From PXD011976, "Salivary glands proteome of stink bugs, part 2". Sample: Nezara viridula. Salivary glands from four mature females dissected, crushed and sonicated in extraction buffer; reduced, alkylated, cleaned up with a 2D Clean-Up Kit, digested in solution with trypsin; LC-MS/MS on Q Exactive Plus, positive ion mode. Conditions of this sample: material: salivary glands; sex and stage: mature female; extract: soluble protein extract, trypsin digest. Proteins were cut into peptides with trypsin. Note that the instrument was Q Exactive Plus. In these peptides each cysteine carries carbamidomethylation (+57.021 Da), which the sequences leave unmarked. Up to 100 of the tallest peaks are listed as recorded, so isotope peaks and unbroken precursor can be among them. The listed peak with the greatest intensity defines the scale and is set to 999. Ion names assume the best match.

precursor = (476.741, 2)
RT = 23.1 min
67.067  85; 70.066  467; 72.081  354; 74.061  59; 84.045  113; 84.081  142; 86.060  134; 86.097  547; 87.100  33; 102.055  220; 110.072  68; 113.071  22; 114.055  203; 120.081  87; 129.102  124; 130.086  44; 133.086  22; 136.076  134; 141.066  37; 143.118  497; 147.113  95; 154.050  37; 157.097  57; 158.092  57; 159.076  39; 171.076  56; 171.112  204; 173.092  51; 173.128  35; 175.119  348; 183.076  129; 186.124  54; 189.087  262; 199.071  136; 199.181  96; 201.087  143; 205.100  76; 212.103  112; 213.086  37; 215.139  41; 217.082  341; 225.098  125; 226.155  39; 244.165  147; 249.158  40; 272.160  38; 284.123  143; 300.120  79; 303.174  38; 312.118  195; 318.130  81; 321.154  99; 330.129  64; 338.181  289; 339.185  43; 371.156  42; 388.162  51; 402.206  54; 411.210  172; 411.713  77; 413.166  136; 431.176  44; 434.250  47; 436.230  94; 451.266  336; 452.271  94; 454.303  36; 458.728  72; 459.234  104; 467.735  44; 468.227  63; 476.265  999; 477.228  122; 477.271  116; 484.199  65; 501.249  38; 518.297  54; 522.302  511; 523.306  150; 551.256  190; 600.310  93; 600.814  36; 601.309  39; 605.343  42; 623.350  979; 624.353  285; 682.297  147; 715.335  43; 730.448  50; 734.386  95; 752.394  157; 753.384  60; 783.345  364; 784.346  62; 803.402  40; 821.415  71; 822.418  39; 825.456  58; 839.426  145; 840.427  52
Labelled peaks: 175.119 is y1 | 338.181 is y2 | 451.266 is y3 | 522.302 is y4 | 623.350 is y5 | 752.394 is y6 | 839.426 is y7 | 114.055 is b1 | 201.087 is b2 | 330.129 is b3 | 431.176 is b4 | 158.092 is y1-NH3 | 321.154 is y2-NH3 | 605.343 is y5-H2O | 303.174 is y5-H2O²⁺ | 734.386 is y6-H2O | 821.415 is y7-H2O | 411.210 is y7-H2O²⁺ | 183.076 is b2-H2O | 312.118 is b3-H2O | 413.166 is b4-H2O | 484.199 is b5-H2O | 86.060 is a1 | 173.092 is a2 | 467.735 is p-H2O²⁺ | 468.227 is p-NH3²⁺ | 189.087 is int. SE-CO | 199.071 is int. SE-H2O | 217.082 is int. SE | 300.120 is int. SET-H2O | 318.130 is int. SET | 74.061 is imm. T | 84.045 is imm. E-H2O | 86.097 is imm. L/I | 102.055 is imm. E | 136.076 is imm. Y | 87.100 is imm. L/I iso1 | 339.185 is y2 iso1 | 411.713 is y7-H2O²⁺ iso1 | 452.271 is y3 iso1 | 523.306 is y4 iso1 | 624.353 is y5 iso1 | 822.418 is y7-H2O iso1 | 840.427 is y7 iso1
Rank 1: [Acetyl]-ASETAIYR
Reliability: high
Lower-ranked matches: none
Calculated mass: 951.4662 Da
Share of listed intensity explained: 53%
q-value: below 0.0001
Residues whose order the peaks leave open: none